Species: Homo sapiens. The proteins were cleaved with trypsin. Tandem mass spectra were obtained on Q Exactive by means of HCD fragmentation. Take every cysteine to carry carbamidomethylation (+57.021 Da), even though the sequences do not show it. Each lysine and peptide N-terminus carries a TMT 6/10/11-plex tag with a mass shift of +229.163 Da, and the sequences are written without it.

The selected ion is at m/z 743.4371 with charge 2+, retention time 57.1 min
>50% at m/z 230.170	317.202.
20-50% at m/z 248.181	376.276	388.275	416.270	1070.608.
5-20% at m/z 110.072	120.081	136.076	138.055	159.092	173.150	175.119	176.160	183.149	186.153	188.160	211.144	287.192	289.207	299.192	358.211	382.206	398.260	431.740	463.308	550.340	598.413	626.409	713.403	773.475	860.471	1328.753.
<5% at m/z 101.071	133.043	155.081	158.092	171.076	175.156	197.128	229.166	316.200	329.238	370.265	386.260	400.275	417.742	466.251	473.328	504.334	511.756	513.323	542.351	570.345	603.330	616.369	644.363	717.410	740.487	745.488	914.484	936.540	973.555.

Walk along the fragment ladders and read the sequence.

A neutral mass of 1484.860 Da follows from the precursor at m/z 743.4371 with charge 2+.

y ions, from the C-terminus, starting at water plus a proton (19.018):
y1 376.276: +357.258 = K(+229.16)
y2 463.308: +87.032 = S
y3 550.340: +87.032 = S
y4 713.403: +163.063 = Y
y5 860.471: +147.068 = F
y6 973.555: +113.084 = L/I
y7 1070.608: +97.053 = P
Going from the last y ion to the whole peptide (MH+): 415.26 = a gap consistent with W, or S + V, after taking off the terminal +229.16

Take a proton (1.007) as the start and read the b series from the N-terminus:
b1 317.202: +316.195 = S with the terminal +229.16
b2 416.270: +99.068 = V
b3 513.323: +97.053 = P
b4 626.409: +113.086 = L/I
b5 773.475: +147.066 = F
b6 936.540: +163.065 = Y
From the last b ion to the whole peptide (MH+ - H2O): 531.32 = a gap that this step does not resolve

The peptide comes out as SVPIFYSSK, calculated mass 1484.864 Da. The steps do not tell L from I, so the letters chosen there are not shown by the ladders.

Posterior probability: 99%
Labelled peaks: 230.170 cleaved tag | 317.202 b1 | 416.270 b2 | 388.275 a2 | 376.276 y1 | 1070.608 y7 | 550.340 y3 | 289.207 a1 | 713.403 y4 | 183.149 internal-PI-CO | 463.308 y2 | 120.081 immonium F | 860.471 y5 | 211.144 internal-PI | 136.076 immonium Y | 398.260 b2-H2O | 358.211 internal-PIF | 626.409 b4 | 598.413 a4 | 773.475 b5 | 513.323 b3 | 973.555 y6 | 197.128 internal-VP | 936.540 b6